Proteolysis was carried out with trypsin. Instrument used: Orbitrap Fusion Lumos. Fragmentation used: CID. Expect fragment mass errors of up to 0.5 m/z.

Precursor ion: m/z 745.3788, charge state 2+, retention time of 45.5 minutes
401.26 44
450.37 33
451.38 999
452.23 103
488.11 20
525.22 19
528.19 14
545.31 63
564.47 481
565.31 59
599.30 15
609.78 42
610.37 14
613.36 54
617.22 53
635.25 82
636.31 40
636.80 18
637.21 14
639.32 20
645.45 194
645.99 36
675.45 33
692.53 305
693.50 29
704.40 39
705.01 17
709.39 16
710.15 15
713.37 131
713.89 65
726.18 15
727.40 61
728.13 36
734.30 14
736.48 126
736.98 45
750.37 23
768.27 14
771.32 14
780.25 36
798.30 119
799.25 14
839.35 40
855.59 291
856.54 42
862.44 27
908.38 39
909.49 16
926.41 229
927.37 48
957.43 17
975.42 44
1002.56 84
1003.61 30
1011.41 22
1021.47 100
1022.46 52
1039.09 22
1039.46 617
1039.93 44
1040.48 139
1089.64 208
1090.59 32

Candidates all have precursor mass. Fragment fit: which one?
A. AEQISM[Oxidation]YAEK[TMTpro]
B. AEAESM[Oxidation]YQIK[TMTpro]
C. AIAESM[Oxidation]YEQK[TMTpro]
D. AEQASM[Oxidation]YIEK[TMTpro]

Select B (AEAESM[Oxidation]YQIK[TMTpro]). Matching b and y ions: 6 for A, 16 for B, 3 for C and 9 for D.

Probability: 99%
Assignments: 451.38 (y1 +K[TMTpro]), 564.47 (y2 +I), 692.53 (y3 +Q), 855.59 (y4 +Y), 1002.56 (y5 +M[Oxidation]), 1089.64 (y6 +S), 545.31 (y6²⁺), 645.45 (y8²⁺ +AE), 401.26 (b4), 635.25 (b6 +SM[Oxidation]), 798.30 (b7 +Y), 926.41 (b8 +Q), 1039.46 (b9 +I), 675.45 (y3-NH3), 617.22 (b6-H2O), 780.25 (b7-H2O), 908.38 (b8-H2O), 1021.47 (b9-H2O), 736.48 (p-H2O²⁺), 452.23 (y1 13C), 565.31 (y2 13C), 636.31 (b6 13C), 693.50 (y3 13C), 799.25 (b7 13C), 856.54 (y4 13C), 909.49 (b8-H2O 13C), 927.37 (b8 13C), 1003.61 (y5 13C), 1090.59 (y6 13C)